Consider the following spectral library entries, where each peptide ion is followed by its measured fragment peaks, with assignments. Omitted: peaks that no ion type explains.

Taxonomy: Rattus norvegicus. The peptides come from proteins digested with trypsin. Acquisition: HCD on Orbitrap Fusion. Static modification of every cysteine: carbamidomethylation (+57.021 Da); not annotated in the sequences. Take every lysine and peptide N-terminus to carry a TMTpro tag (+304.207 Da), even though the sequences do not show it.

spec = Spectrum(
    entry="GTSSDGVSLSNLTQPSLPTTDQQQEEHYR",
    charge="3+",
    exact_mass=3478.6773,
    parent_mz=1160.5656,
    Mz=[167.081, 173.128, 175.119, 185.092, 200.139, 201.123, 202.082, 226.119, 228.134, 230.114, 280.165, 298.176, 315.166, 338.182, 362.236, 415.182, 463.283, 475.241, 550.315, 604.283, 637.347, 733.326, 752.374, 766.341, 809.396, 861.384, 880.469, 908.464, 914.925, 915.427, 969.950, 977.485, 989.442, 995.496, 1090.569, 1108.579, 1117.501, 1177.602, 1195.611, 1232.527, 1309.654, 1333.575, 1422.737, 1514.657, 1531.675, 1828.846],
    int=[0.163, 0.184, 0.120, 0.195, 0.092, 0.170, 0.157, 0.093, 0.087, 0.110, 0.137, 0.069, 0.143, 0.195, 0.091, 0.097, 0.132, 0.315, 0.196, 0.177, 0.147, 0.125, 0.526, 0.348, 0.683, 0.168, 0.270, 1.000, 0.073, 0.105, 0.066, 0.427, 0.092, 0.514, 0.167, 0.195, 0.251, 0.089, 0.171, 0.083, 0.181, 0.087, 0.077, 0.073, 0.564, 0.226],
    label=["int. PS-H2O", "int. SL-CO", "y1", "int. PS", "int. NL-CO", "int. SL", "int. SN", "int. QP", "int. NL", "int. TQ", "int. PSL-H2O", "int. PSL", "int. LSN", "y2", "b1", "int. PTTD", "b2", "y3", "b3", "y4", "b4", "y5", "b5", "y12++", "b6", "y6", "a7", "b7", "y15++", "y15++ 13C", "y16-H2O++", "b8-H2O", "y7", "b8", "b9-H2O", "b9", "y8", "b10-H2O", "b10", "y9", "b11", "y10", "b12", "y12-NH3", "y12", "y15"]
)
Confidence: 99%